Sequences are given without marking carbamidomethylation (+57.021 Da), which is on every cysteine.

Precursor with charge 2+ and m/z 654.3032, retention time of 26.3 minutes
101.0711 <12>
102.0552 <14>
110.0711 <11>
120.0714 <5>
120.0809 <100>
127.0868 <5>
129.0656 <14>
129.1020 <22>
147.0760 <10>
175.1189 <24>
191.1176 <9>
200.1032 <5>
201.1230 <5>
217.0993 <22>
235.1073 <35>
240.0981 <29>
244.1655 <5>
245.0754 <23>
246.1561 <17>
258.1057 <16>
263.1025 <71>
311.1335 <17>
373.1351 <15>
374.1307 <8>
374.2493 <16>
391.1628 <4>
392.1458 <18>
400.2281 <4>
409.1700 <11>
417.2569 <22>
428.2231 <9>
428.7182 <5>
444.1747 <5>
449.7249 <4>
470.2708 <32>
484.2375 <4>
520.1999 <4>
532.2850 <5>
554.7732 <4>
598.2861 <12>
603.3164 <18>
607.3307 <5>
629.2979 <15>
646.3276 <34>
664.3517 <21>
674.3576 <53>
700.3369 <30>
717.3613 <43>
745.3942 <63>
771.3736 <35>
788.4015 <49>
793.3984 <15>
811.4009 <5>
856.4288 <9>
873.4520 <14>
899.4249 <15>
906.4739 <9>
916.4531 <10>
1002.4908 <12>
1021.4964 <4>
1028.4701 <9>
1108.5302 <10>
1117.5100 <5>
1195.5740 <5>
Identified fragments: y1+ at 175.1189, y2+ at 246.1561, y3+ at 417.2569, y4+ at 532.2850, y5+ at 646.3276, y6+ at 717.3613, y7+ at 788.4015, y8+ at 916.4531, b2+ at 263.1025, b3+ at 392.1458, b4+ at 520.1999, y3-NH3+ at 400.2281, y5-NH3+ at 629.2979, y6-NH3+ at 700.3369, y7-NH3+ at 771.3736, y8-NH3+ at 899.4249, y8-H2O++ at 449.7249, y9-NH3+ at 1028.4701, b3-H2O+ at 374.1307, a2+ at 235.1073, QA internal at 200.1032, DE internal at 245.0754, DEQ internal at 373.1351, DEQA internal at 444.1747, Q immonium at 101.0711, E immonium at 102.0552, F immonium at 120.0809
Top hit: FDEQAANDK(+43.01)AR [90%]
PTMs: carbamylation on K9 | Elemental formula: C53H82N18O21 | Precursor mass error: +1.3 ppm | Share of listed intensity explained: 55% | Cleavages seen: 9 of 10 | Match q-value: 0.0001 | Order not shown by the fragments: F1-D2

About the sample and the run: Organism of origin: Dreissena polymorpha. Protease used: trypsin. Analysis was carried out on Q Exactive.